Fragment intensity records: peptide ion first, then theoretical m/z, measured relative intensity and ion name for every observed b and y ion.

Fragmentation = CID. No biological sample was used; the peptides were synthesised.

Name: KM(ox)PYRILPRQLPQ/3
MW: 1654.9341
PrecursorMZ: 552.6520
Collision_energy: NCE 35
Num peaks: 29
244.129 7 y2
276.138 3 b2
321.190 1 y5^2
346.681 1 b5^2
357.213 1 y3
369.716 1 y6^2
403.223 1 b6^2
426.259 1 y7^2
459.765 6 b7^2
482.801 2 y8^2
485.272 1 y4
508.292 1 b8^2
536.254 1 b4
560.851 1 y9^2
586.342 1 b9^2
642.383 3 y10^2
650.371 2 b10^2
690.909 92 y11^2
706.913 8 b11^2
738.426 12 y6
755.440 5 b12^2
764.427 100 y12^2
805.439 1 b6
851.510 1 y7
918.523 1 b7
964.594 1 y8
1015.576 1 b8
1120.695 1 y9
1171.677 1 b9

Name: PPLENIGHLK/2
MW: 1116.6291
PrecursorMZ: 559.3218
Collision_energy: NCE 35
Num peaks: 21
195.113 2 b2
260.197 11 y2
284.184 94 y5^2
308.197 3 b3
341.206 4 y6^2
397.256 8 y3
429.727 61 b8^2
437.239 11 b4
454.277 14 y4
462.269 6 y8^2
486.269 42 b9^2
510.795 100 y9^2
567.361 5 y5
664.366 6 b6
681.404 9 y6
721.388 9 b7
810.447 12 y7
858.447 34 b8
923.531 10 y8
971.531 35 b9
1020.584 55 y9

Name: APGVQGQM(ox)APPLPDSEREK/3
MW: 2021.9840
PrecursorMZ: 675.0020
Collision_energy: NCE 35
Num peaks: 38
226.119 2 b3
276.155 1 y2
281.153 1 y4^2
324.669 10 y5^2
325.187 10 b4
382.183 4 y6^2
430.709 38 y7^2
432.257 3 y3
453.246 7 b5
487.251 1 y8^2
510.267 3 b6
535.777 4 y9^2
561.299 6 y4
584.304 100 y10^2
619.822 7 y11^2
638.326 11 b7
648.331 18 y5
693.340 6 y12^2
757.369 2 y13^2
763.358 5 y6
785.361 32 b8
785.880 32 y14^2
849.909 31 y15^2
856.398 70 b9
860.411 88 y7
874.425 1 b17^2
899.444 5 y16^2
927.954 39 y17^2
938.947 7 b18^2
953.451 2 b10
973.495 4 y8
976.481 3 y18^2
1050.504 1 b11
1070.548 16 y9
1163.588 13 b12
1167.600 11 y10
1238.638 1 y11
1375.667 2 b14

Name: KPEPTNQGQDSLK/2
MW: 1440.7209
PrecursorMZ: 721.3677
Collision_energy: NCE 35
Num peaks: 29
226.155 11 b2
260.197 7 y2
324.172 1 y6^2
347.229 28 y3
355.198 11 b3
388.201 1 y7^2
445.222 2 y8^2
462.256 5 y4
495.746 5 y9^2
544.273 19 y10^2
553.298 1 b5
591.773 3 b11^2
608.794 9 y11^2
647.336 13 y6
648.315 10 b12^2
657.320 63 y12^2
667.341 6 b6
775.394 1 y7
795.400 1 b7
852.421 11 b8
889.437 8 y8
980.480 7 b9
990.485 8 y9
1087.538 100 y10
1095.506 40 b10
1182.539 5 b11
1216.580 35 y11
1295.623 30 b12
1313.633 13 y12

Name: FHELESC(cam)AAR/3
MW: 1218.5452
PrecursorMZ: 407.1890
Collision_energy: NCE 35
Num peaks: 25
143.071 1 b2^2
159.100 2 y3^2
175.119 4 y1
239.116 23 y4^2
246.156 37 y2
264.134 1 b4^2
282.632 81 y5^2
285.135 6 b2
317.193 100 y3
328.656 63 b5^2
347.153 5 y6^2
372.172 49 b6^2
414.177 4 b3
452.187 43 b7^2
468.216 3 y8^2
477.224 36 y4
487.705 26 b8^2
523.224 4 b9^2
527.261 16 b4
536.746 3 y9^2
564.256 41 y5
656.304 38 b5
693.298 1 y6
743.336 6 b6
903.367 1 b7

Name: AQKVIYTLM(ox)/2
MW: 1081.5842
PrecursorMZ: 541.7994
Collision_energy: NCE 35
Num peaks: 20
166.053 47 y1
200.103 16 b2
214.137 1 b4^2
279.137 72 y2
328.198 20 b3
352.211 1 b6^2
380.185 71 y3
402.734 1 b7^2
427.266 49 b4
442.252 4 y7^2
459.276 5 b8^2
506.281 7 y8^2
543.248 1 y4
656.332 47 y5
703.414 100 b6
755.401 31 y6
804.461 37 b7
883.496 36 y7
917.545 94 b8
1011.554 1 y8

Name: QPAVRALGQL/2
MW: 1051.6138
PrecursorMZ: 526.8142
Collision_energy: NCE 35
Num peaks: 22
226.119 2 b2
260.160 13 y2
297.156 2 b3
312.185 1 b6^2
317.182 100 y3
329.206 1 y6^2
396.224 10 b4
397.238 21 b8^2
414.259 13 y8^2
430.266 19 y4
461.267 21 b9^2
462.785 1 y9^2
501.303 17 y5
552.325 1 b5
623.362 1 b6
657.404 40 y6
736.446 7 b7
756.473 5 y7
793.468 3 b8
827.510 4 y8
921.526 3 b9
924.562 1 y9